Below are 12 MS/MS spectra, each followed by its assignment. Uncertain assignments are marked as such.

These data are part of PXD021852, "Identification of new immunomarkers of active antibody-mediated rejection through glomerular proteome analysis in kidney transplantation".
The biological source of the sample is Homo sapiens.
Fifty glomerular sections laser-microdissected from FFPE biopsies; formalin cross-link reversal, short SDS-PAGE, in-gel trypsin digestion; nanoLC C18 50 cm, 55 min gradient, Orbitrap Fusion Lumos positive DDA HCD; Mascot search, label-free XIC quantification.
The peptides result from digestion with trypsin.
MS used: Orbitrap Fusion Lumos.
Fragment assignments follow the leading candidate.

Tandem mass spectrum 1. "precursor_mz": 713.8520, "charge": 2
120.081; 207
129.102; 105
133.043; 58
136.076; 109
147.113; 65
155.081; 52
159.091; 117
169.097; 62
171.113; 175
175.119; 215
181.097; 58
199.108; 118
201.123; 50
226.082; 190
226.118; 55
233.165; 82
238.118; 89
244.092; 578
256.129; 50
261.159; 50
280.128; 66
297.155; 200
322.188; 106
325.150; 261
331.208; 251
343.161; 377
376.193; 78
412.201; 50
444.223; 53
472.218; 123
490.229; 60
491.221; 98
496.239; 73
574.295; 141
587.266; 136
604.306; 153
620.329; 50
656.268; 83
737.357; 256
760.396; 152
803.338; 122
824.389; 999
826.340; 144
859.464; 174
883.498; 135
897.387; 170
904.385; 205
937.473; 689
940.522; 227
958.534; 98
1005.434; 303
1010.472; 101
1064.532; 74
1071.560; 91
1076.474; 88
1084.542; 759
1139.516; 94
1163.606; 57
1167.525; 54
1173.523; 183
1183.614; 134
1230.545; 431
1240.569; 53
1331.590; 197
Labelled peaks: 120.081: Imm-F | 136.076: Imm-Y | 175.119: y1 | 201.123: internal LS | 226.082: b2-H2O | 233.165: internal FL-CO | 244.092: b2 | 261.159: internal FL | 325.150: b3-H2O | 331.208: y2 | 343.161: b3 | 472.218: b4-H2O | 490.229: b4 | 574.295: y4 | 737.357: y5 | 824.389: y6 | 937.473: y7 | 1084.542: y8 | 1183.614: y9
Shortlist: {"ENVFLSYQDK(fo)R": 0.90}

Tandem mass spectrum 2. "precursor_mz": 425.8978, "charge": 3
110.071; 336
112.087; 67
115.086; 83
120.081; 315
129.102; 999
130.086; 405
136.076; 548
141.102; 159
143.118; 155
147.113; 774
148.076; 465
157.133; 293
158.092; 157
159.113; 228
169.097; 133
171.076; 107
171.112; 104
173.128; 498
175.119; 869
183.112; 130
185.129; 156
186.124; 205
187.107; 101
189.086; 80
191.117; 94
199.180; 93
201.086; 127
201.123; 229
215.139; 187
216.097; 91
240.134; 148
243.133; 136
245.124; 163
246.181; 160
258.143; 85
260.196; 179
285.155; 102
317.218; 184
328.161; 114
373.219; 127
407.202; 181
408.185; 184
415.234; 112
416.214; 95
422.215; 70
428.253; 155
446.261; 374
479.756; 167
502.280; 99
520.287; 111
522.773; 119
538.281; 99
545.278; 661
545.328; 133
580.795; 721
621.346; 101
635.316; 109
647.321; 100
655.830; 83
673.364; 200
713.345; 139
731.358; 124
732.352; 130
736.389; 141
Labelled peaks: 129.102: y1-H2O | 130.086: y1-NH3 | 147.113: y1 | 159.113: y3(2+) | 173.128: a2 | 183.112: b2-H2O | 201.123: b2 | 246.181: y2 | 258.143: b4(2+) | 317.218: y3 | 407.202: b7-NH3(2+) | 428.253: y4-H2O | 446.261: y4 | 538.281: y9(2+) | 545.328: y5 | 713.345: b6-H2O | 731.358: b6
Shortlist: {"SLK(cam)EESVEAVK": 0.55, "SLKE(cam)ESVEAVK": 0.10, "SLKEE(cam)SVEAVK": 0.05}
The peaks do not settle the modification site.

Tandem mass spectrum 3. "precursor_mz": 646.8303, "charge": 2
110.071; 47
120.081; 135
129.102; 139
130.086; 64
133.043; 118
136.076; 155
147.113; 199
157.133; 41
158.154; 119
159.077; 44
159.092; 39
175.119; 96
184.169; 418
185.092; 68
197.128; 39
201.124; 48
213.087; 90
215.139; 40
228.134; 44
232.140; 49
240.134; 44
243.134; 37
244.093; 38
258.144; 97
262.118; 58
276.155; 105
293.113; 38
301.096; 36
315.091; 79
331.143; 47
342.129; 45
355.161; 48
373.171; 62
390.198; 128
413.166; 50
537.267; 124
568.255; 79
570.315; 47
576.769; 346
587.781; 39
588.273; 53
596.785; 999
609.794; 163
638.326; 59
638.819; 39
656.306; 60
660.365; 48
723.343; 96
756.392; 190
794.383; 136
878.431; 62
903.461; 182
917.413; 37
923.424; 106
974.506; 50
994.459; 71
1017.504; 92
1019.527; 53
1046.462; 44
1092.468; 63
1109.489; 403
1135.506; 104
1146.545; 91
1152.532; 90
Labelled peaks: 129.102: y1-H2O | 130.086: y1-NH3 | 147.113: y1 | 258.144: y2-H2O | 276.155: y2 | 373.171: y3-NH3 | 390.198: y3 | 903.461: b9 | 1017.504: b10 | 1146.545: b11
Shortlist: {"(cam)-ALGTLGMTTNEK": 0.40}

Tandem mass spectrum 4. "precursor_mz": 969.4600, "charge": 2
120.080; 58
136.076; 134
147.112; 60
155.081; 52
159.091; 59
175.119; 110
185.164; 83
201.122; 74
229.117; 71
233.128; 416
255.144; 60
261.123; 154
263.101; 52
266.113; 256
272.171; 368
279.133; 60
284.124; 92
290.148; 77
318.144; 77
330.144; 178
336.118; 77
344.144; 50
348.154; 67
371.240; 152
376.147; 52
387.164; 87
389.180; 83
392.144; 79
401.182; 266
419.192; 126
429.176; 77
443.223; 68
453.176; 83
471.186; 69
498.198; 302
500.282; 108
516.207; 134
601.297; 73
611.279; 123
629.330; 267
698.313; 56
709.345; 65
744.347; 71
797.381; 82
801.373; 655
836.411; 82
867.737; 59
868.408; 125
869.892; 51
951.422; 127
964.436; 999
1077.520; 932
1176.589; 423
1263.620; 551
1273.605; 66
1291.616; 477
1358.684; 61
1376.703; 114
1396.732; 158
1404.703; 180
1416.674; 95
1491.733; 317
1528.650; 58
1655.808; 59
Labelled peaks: 136.076: Imm-Y | 155.081: internal GP | 175.119: y1 | 201.122: internal SI | 229.117: internal IS(fo) | 233.128: internal PY-CO | 255.144: y2-NH3 | 261.123: internal PY | 266.113: b3-H2O | 272.171: y2 | 284.124: b3 | 318.144: internal GPY | 330.144: internal PYS-H2O | 336.118: internal YGD | 348.154: internal PYS | 371.240: y3 | 429.176: b4-H2O | 500.282: y4 | 516.207: b5-H2O | 629.330: y5 | 744.347: y6 | 801.373: y7 | 964.436: y8 | 1077.520: y9 | 1176.589: y10 | 1273.605: y11-H2O | 1291.616: y11 | 1404.703: y12 | 1491.733: y13
Shortlist: {"EGPYSIS(fo)VLYGDEEVPR": 0.90}

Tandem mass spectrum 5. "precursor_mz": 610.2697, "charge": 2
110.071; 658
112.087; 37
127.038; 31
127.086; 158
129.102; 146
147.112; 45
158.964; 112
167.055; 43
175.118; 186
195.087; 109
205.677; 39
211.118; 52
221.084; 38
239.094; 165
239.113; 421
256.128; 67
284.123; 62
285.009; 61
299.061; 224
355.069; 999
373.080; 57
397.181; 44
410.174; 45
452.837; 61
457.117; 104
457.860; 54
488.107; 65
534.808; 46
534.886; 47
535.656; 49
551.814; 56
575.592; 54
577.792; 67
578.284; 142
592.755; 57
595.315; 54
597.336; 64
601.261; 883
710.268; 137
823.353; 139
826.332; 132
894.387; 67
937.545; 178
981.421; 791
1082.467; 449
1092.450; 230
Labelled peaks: 110.071: Imm-H | 112.087: Imm-R-NH3 | 175.118: y1 | 211.118: a2 | 239.113: b2 | 397.181: b4 | 601.261: precursor-H2O(2+) | 710.268: y5 | 823.353: y6 | 894.387: y7 | 981.421: y8 | 1082.467: y9
Shortlist: {"HTSALC(pam)NSC(cam)R": 0.70}

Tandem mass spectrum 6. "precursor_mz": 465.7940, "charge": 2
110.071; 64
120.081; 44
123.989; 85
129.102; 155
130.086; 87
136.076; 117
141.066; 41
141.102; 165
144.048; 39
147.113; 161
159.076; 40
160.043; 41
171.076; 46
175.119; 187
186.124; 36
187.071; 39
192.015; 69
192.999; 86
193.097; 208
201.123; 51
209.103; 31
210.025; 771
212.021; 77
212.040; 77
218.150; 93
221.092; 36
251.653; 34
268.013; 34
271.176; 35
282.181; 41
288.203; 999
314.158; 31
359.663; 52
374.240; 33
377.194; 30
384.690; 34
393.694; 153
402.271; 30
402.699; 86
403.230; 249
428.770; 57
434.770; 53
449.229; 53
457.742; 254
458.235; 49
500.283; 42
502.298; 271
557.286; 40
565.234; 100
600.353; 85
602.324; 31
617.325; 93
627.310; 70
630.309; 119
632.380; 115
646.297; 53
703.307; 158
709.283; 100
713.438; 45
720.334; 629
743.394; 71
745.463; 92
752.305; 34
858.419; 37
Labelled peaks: 129.102: y1-H2O | 130.086: y1-NH3 | 147.113: y1 | 201.123: y2-NH3 | 218.150: y2 | 282.181: b2-NH3 | 402.271: y4 | 600.353: b5 | 632.380: y6 | 713.438: b6 | 745.463: y7
Shortlist: {"K(cam)LMVALAK": 0.35}

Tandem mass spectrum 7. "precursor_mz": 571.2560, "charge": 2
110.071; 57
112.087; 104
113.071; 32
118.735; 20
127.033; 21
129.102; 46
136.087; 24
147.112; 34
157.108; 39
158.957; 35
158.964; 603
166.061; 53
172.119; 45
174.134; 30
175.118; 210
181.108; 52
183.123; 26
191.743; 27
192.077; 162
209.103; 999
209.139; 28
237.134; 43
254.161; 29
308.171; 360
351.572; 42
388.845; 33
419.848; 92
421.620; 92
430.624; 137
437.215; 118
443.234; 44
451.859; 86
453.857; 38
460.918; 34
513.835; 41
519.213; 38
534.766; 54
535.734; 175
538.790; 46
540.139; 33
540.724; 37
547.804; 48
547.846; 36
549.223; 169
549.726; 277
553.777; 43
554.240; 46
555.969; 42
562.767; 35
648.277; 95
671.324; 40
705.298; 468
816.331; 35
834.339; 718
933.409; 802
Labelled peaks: no ion series assigned
Shortlist: no reliable match

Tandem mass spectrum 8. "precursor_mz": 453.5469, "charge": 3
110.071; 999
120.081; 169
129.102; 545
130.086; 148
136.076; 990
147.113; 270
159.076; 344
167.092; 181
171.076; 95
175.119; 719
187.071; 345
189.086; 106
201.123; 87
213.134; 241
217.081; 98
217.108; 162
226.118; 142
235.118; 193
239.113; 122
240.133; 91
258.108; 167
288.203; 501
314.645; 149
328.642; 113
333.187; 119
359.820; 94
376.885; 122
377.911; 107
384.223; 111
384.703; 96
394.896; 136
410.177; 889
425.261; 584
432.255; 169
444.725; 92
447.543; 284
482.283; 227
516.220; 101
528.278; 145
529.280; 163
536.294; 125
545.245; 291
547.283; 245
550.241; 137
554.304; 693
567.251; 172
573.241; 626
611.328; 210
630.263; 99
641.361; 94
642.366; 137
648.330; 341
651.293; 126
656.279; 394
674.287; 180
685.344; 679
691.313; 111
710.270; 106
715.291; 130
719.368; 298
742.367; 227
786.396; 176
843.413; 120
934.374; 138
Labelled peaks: no ion series assigned
Shortlist: no reliable match

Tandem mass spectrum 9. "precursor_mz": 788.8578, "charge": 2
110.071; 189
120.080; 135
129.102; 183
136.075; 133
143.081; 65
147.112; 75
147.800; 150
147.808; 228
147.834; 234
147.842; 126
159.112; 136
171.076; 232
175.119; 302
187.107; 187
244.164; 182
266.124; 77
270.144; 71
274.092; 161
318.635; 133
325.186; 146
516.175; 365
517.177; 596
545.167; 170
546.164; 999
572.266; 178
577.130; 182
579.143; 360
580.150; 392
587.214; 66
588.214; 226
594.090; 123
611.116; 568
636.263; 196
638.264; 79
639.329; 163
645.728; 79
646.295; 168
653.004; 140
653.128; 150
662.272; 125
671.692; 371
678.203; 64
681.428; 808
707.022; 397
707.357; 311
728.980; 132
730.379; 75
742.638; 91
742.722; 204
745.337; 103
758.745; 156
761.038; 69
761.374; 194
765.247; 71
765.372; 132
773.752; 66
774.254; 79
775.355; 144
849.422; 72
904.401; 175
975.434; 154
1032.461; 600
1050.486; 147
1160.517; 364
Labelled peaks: 159.112: a2 | 175.119: y1 | 187.107: b2 | 270.144: b3-H2O | 662.272: y5 | 745.337: y13(2+) | 775.355: y6 | 904.401: y7 | 975.434: y8 | 1032.461: y9 | 1160.517: y10
Shortlist: {"SVTEQGAELS(fo)NEER": 0.85}

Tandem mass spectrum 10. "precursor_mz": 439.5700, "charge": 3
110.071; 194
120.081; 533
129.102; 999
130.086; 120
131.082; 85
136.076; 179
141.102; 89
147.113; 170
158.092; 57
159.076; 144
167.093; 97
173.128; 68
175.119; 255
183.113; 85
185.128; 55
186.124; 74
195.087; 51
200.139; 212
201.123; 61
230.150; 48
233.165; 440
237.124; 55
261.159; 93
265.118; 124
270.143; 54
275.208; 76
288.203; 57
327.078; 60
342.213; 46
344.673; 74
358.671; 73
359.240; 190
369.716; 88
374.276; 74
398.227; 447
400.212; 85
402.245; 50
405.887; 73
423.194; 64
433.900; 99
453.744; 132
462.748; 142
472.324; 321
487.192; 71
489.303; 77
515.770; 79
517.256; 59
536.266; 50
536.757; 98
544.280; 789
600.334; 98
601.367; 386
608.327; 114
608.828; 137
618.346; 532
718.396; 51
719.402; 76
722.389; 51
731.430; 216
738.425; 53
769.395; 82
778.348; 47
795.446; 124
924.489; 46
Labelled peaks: 110.071: Imm-H | 136.076: Imm-Y | 158.092: y1-NH3 | 175.119: y1 | 230.150: b2 | 288.203: y2 | 342.213: y3-NH3 | 358.671: b5(2+) | 359.240: y3 | 398.227: y6(2+) | 405.887: y9(3+) | 423.194: b6(2+) | 453.744: y7-H2O(2+) | 462.748: y7(2+) | 472.324: y4 | 487.192: internal YEH(cam) | 544.280: y8(2+) | 601.367: y5 | 608.327: y9(2+) | 608.828: y9(2+)+i | 795.446: y6 | 924.489: y7
Shortlist: {"TKYEH(cam)ELALR": 0.70}

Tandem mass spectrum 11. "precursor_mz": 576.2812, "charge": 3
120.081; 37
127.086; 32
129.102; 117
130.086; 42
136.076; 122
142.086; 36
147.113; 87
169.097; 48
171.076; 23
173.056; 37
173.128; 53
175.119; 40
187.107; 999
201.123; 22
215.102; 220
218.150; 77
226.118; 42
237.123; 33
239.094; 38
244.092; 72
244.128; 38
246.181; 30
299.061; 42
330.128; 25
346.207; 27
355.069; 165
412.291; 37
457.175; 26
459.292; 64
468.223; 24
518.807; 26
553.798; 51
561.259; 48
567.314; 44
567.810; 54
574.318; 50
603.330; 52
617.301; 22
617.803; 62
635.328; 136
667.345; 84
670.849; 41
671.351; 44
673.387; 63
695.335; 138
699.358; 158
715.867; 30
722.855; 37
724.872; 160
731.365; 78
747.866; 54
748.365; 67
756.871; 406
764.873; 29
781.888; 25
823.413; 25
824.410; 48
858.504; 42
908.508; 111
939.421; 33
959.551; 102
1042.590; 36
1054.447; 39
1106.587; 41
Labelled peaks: 129.102: y1-H2O | 130.086: y1-NH3 | 136.076: Imm-Y | 147.113: y1 | 173.056: internal DG | 187.107: a2 | 201.123: y2-NH3 | 215.102: b2 | 218.150: y2 | 244.092: internal DGA | 330.128: b3 | 346.207: y3 | 459.292: y4 | 553.798: y9(2+) | 574.318: y5 | 603.330: y10-CH4SO(2+) | 635.328: y10(2+) | 670.849: y11(2+) | 671.351: y11(2+)+i | 673.387: y6 | 699.358: y12(2+) | 724.872: y13-CH4SO(2+) | 747.866: y13-H2O(2+) | 748.365: y13-H2O(2+)+i | 756.871: y13(2+) | 858.504: y7 | 959.551: y8 | 1042.590: y9-CH4SO | 1054.447: b9 | 1106.587: y9
Shortlist: {"DVDGAYM(ox)TK(cam)VDLQAK": 0.90}

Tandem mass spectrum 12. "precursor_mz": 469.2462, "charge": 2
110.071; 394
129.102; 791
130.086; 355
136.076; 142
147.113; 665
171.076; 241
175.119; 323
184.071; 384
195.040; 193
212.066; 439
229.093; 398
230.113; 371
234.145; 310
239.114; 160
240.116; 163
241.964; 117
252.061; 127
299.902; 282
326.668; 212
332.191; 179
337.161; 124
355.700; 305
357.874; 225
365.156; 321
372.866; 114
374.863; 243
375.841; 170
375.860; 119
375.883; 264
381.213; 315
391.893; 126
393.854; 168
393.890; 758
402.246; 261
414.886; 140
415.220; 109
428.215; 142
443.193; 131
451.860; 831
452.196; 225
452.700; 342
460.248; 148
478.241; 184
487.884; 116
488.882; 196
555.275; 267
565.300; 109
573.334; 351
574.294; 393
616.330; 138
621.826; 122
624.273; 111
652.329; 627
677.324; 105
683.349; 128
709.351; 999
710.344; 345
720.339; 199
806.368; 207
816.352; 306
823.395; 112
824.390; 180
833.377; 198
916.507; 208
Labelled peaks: 110.071: Imm-H | 129.102: y1-H2O | 130.086: y1-NH3 | 147.113: y1 | 332.191: y4 | 337.161: a4 | 355.700: y7(2+) | 365.156: b4 | 460.248: y5 | 478.241: b5 | 573.334: y6 | 720.339: b8
Shortlist: {"(fo)-AGAHLQGGAK": 0.35}